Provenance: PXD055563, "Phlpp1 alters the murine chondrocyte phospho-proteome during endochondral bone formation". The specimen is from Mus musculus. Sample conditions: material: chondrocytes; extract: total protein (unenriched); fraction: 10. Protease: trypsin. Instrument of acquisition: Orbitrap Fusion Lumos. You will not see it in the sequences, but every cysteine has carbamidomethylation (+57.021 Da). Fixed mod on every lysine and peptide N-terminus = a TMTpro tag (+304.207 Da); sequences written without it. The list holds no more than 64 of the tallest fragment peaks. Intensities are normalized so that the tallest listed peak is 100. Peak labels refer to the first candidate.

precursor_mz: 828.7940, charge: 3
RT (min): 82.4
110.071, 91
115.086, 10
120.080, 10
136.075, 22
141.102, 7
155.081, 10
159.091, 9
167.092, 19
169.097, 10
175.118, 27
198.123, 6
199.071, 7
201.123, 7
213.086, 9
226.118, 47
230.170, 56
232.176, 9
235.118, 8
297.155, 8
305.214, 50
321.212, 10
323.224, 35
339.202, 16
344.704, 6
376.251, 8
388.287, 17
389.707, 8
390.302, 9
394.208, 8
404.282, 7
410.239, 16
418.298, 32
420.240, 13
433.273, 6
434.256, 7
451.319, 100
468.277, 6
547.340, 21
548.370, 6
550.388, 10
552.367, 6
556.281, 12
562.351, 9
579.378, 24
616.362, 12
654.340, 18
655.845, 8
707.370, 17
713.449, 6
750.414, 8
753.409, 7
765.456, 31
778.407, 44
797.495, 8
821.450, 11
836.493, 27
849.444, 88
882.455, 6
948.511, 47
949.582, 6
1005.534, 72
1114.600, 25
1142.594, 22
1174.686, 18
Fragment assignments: 451.319 [y(1) +K], 579.378 [y(2) +Q], 765.456 [y(3) +W], 836.493 [y(4) +A], 949.582 [y(5) +I], 1174.686 [y(7) +PQ], 418.298 [b(1) +L], 547.340 [b(2) +E], 707.370 [b(3) +C], 778.407 [b(4) +A], 849.444 [b(5) +A], 948.511 [b(6) +V], 1005.534 [b(7) +G], 1142.594 [b(8) +H], 655.845 [b(10) 2+ +PA], 562.351 [y(2)-NH3], 410.239 [y(4)-NH3 2+], 390.302 [a(1)], 750.414 [a(4)], 821.450 [a(5)], 1114.600 [a(8)], 141.102 [PA-CO internal], 169.097 [PA internal], 198.123 [PQ-CO internal], 226.118 [PQ internal], 235.118 [HP internal], 297.155 [APQ internal], 339.202 [PQI internal], 394.208 [PAPQ internal], 110.071 [H immonium], 159.091 [W immonium], 305.214 [whole tag]
Match: LECAAVGHPAPQIAWQK
Posterior probability: 0.99
Precursor mass error: -0.1 ppm
Matched intensity: 69%
Bond coverage: 14 of 16
Protein's organism: Mus musculus